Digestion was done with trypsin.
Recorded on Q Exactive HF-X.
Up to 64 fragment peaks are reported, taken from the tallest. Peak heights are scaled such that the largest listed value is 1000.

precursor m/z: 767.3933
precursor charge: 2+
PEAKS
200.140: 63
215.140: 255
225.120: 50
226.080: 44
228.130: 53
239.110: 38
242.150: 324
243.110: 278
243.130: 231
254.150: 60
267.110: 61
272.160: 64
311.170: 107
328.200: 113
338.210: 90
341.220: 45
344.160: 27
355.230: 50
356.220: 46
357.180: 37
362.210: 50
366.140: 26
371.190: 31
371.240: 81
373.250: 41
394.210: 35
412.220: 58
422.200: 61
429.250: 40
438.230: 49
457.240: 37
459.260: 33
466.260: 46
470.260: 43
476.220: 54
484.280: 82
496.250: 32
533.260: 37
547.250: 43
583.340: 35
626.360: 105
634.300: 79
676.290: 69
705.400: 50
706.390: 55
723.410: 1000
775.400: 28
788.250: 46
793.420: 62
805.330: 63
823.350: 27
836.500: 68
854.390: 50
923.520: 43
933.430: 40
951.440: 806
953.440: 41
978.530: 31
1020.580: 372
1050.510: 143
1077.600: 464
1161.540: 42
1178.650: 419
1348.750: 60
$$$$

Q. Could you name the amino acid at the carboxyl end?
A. K, lysine.

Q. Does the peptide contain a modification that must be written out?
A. No modifications to list.

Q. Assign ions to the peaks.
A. 533.260 y4, 634.300 y5, 854.390 y7, 951.440 y8, 476.220 y8 2+, 1050.510 y9, 243.130 b2, 356.220 b3, 484.280 b4, 583.340 b5, 933.430 y8-H2O, 1161.540 y10-NH3, 225.120 b2-H2O, 338.210 b3-H2O, 466.260 b4-H2O, 215.140 a2, 254.150 VPG internal, 341.220 IQV internal, 547.250 PGYTQ internal, 676.290 PGYTQE internal

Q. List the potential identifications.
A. EIIQVPGYTQEEK
Match confidence: near certain, 99%

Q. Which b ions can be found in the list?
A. b2, b3, b4 and b5.

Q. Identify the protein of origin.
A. Lon protease homolog 2, peroxisomal (Lonp2, Q3MIB4), residues 506 to 518 (not unique: other genes encoding it, 1).

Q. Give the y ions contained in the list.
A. y4, y5, y7, y8 and y9.